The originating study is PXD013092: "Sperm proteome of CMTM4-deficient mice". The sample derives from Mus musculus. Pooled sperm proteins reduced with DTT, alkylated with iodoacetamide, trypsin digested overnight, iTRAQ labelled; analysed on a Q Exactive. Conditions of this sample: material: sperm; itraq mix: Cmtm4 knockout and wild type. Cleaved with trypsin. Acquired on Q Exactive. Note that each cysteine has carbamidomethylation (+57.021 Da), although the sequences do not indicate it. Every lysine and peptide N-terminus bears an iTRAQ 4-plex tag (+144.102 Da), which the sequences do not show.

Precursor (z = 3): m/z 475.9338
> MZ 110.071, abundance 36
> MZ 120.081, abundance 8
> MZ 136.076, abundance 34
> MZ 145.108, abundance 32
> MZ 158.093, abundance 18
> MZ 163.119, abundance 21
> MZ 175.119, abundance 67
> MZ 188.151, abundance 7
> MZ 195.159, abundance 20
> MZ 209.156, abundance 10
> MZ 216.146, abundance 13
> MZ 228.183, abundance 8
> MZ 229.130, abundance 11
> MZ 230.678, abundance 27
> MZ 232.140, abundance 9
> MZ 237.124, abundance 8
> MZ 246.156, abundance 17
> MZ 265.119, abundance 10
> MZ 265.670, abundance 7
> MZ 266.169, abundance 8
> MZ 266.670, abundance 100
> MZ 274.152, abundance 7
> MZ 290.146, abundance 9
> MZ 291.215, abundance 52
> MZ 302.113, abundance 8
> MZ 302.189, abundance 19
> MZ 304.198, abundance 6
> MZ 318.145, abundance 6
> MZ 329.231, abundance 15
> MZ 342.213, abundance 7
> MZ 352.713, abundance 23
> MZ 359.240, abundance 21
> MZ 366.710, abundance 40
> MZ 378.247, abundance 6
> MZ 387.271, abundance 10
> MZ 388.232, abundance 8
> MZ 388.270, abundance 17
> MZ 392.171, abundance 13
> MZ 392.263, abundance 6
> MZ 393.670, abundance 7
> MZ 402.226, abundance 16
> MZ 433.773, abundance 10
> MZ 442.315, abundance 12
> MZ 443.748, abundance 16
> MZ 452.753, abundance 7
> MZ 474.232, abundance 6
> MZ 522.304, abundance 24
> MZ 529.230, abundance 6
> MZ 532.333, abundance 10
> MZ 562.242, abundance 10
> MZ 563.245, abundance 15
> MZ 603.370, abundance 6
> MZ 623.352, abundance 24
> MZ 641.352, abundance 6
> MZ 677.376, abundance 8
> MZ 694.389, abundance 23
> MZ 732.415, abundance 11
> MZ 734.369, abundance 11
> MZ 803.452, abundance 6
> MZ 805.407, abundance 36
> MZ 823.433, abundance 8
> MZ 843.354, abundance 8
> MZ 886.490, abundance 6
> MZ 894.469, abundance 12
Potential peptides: {"KDAEATYLAR": "99%"}
Modified residues: only the fixed ones; Elemental formula: C57[13C]6H104N16[15N]2O19; Precursor error: -5.0 ppm; Explained intensity: 54%; Backbone bonds with an ion: 9 of 9; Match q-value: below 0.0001; Protein: Keratin, type I cytoskeletal 19 (Krt19, P19001); Location: 268-277; Taxon: Mus musculus; Order taken from the database: none
Peak labels:
> MZ 110.071, abundance 36, label none
> MZ 120.081, abundance 8, label none
> MZ 136.076, abundance 34, label Y immonium
> MZ 145.108, abundance 32, label intact tag
> MZ 158.093, abundance 18, label y1-NH3+
> MZ 163.119, abundance 21, label none
> MZ 175.119, abundance 67, label y1+
> MZ 188.151, abundance 7, label none
> MZ 195.159, abundance 20, label none
> MZ 209.156, abundance 10, label b1++
> MZ 216.146, abundance 13, label none
> MZ 228.183, abundance 8, label none
> MZ 229.130, abundance 11, label y2-NH3+
> MZ 230.678, abundance 27, label none
> MZ 232.140, abundance 9, label none
> MZ 237.124, abundance 8, label internal TY-CO
> MZ 246.156, abundance 17, label y2+
> MZ 265.119, abundance 10, label internal TY
> MZ 265.670, abundance 7, label none
> MZ 266.169, abundance 8, label none
> MZ 266.670, abundance 100, label b2++
> MZ 274.152, abundance 7, label none
> MZ 290.146, abundance 9, label none
> MZ 291.215, abundance 52, label none
> MZ 302.113, abundance 8, label none
> MZ 302.189, abundance 19, label b3++
> MZ 304.198, abundance 6, label none
> MZ 318.145, abundance 6, label none
> MZ 329.231, abundance 15, label none
> MZ 342.213, abundance 7, label y3-NH3+
> MZ 352.713, abundance 23, label none
> MZ 359.240, abundance 21, label y3+
> MZ 366.710, abundance 40, label b4++
> MZ 378.247, abundance 6, label none
> MZ 387.271, abundance 10, label none
> MZ 388.232, abundance 8, label none
> MZ 388.270, abundance 17, label none
> MZ 392.171, abundance 13, label none
> MZ 392.263, abundance 6, label none
> MZ 393.670, abundance 7, label none
> MZ 402.226, abundance 16, label b5++
> MZ 433.773, abundance 10, label none
> MZ 442.315, abundance 12, label none
> MZ 443.748, abundance 16, label b6-H2O++
> MZ 452.753, abundance 7, label b6++
> MZ 474.232, abundance 6, label none
> MZ 522.304, abundance 24, label y4+
> MZ 529.230, abundance 6, label none
> MZ 532.333, abundance 10, label b2+
> MZ 562.242, abundance 10, label none
> MZ 563.245, abundance 15, label none
> MZ 603.370, abundance 6, label b3+
> MZ 623.352, abundance 24, label y5+
> MZ 641.352, abundance 6, label none
> MZ 677.376, abundance 8, label none
> MZ 694.389, abundance 23, label y6+
> MZ 732.415, abundance 11, label b4+
> MZ 734.369, abundance 11, label none
> MZ 803.452, abundance 6, label b5+
> MZ 805.407, abundance 36, label none
> MZ 823.433, abundance 8, label y7+
> MZ 843.354, abundance 8, label none
> MZ 886.490, abundance 6, label b6-H2O+
> MZ 894.469, abundance 12, label y8+